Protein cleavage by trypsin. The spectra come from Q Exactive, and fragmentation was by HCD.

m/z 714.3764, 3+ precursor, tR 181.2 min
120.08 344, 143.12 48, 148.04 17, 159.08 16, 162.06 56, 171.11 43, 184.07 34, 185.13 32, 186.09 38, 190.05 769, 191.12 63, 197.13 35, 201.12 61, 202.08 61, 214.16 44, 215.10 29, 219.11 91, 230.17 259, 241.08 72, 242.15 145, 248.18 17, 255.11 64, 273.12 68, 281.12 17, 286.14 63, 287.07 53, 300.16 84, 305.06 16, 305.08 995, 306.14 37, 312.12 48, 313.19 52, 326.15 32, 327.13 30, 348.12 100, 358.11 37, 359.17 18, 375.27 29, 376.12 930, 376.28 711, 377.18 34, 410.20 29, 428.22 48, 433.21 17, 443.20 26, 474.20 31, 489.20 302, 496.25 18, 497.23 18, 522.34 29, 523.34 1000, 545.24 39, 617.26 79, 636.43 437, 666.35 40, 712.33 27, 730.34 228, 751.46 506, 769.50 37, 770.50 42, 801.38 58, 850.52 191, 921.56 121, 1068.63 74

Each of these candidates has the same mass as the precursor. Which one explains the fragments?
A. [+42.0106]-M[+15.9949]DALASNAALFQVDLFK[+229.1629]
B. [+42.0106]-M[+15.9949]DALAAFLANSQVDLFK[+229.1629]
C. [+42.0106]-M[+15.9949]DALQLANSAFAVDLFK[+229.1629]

C
Totals of matched b and y ions: 9 for A, 9 for B and 14 for C.

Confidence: firm
Peak labels:
- immonium F, 120.08
- int(AV-CO), 143.12
- int(SA), 159.08
- a1, 162.06
- int(AV), 171.11
- int(NS-H2O), 184.07
- int(AL), 185.13
- int(AN), 186.09
- b1, 190.05
- int(AF-CO), 191.12
- int(NS), 202.08
- int(LQ-CO), 214.16
- int(VD), 215.10
- int(AF), 219.11
- whole tag, 230.17
- b2-CH4SO, 241.08
- int(LQ), 242.15
- int(ANS-H2O), 255.11
- int(ANS), 273.12
- int(AVD), 286.14
- b2-H2O, 287.07
- int(DAL), 300.16
- b2, 305.08
- int(SAF), 306.14
- b3-CH4SO, 312.12
- int(ALQ), 313.19
- a3, 348.12
- b3-H2O, 358.11
- b3, 376.12
- y1, 376.28
- int(SAFA), 377.18
- int(DALQ), 428.22
- int(FAVD), 433.21
- b4, 489.20
- y2, 523.34
- b5, 617.26
- y3, 636.43
- b6-CH4SO, 666.35
- b6-H2O, 712.33
- b6, 730.34
- y4, 751.46
- b7, 801.38
- y5, 850.52
- y6, 921.56
- y7, 1068.63